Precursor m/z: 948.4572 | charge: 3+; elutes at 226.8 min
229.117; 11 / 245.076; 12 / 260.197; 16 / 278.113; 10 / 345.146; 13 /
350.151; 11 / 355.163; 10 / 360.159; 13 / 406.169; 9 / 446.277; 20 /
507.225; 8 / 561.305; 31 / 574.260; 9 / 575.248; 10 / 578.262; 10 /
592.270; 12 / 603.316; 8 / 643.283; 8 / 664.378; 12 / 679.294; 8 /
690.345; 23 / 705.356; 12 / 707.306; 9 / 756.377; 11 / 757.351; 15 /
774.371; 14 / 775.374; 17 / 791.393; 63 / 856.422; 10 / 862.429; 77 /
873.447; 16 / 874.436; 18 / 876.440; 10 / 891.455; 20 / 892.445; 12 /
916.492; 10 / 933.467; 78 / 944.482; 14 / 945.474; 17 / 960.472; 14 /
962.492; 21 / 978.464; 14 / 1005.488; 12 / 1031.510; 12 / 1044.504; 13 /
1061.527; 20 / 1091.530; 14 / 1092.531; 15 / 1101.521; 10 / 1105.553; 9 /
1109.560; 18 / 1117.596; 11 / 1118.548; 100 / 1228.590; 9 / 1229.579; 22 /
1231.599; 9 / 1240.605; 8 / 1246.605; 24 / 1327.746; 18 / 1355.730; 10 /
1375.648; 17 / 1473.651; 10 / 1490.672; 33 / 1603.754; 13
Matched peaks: 260.20 [y2 +IK], 446.28 [y3 +W], 561.31 [y4 +D], 690.35 [y5 +E], 791.39 [y6 +T], 862.43 [y7 +A], 933.47 [y8 +A], 1061.53 [y9 +Q], 1118.55 [y10 +G], 1246.61 [y11 +Q], 1375.65 [y12 +E], 1490.67 [y13 +D], 1603.75 [y14 +L], 592.27 [b5], 891.46 [b8 +SLV], 962.49 [b9 +A], 1109.56 [b10 +F], 1240.61 [b11 +M], 1044.50 [y9-NH3], 1101.52 [y10-NH3], 1228.59 [y11-H2O], 1229.58 [y11-NH3], 1473.65 [y13-NH3], 574.26 [b5-H2O], 575.25 [b5-NH3], 774.37 [b7-H2O], 873.45 [b8-H2O], 874.44 [b8-NH3], 944.48 [b9-H2O], 945.47 [b9-NH3], 1092.53 [b10-NH3], 229.12 [internal-LD], 245.08 [internal-DE], 278.11 [internal-YN], 350.15 [internal-AFM], 360.16 [internal-MLD], 406.17 [internal-YNQ], 507.23 [internal-FMLD]
Peptide candidates:
- SVYNQSLVAFMLDEQGQAATEDWIK - confident, 98%
PTMs: none; Calculated monoisotopic mass: 2842.3484 Da; Error: +0.5 ppm; Explained intensity: 74%; Backbone bonds with an ion: 17 of 24; Measured neutral mass: 2842.350 Da; Residues the ladder does not order: S1-Q5, S6-V8, I24-K25

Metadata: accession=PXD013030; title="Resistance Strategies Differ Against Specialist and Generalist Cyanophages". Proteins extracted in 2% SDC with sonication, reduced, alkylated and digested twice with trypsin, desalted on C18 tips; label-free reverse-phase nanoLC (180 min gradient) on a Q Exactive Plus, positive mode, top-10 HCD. Sample conditions: organism: Synechococcus; treatment: cyanophage infection. The protein sample was treated with trypsin for digestion. Fragmentation | HCD.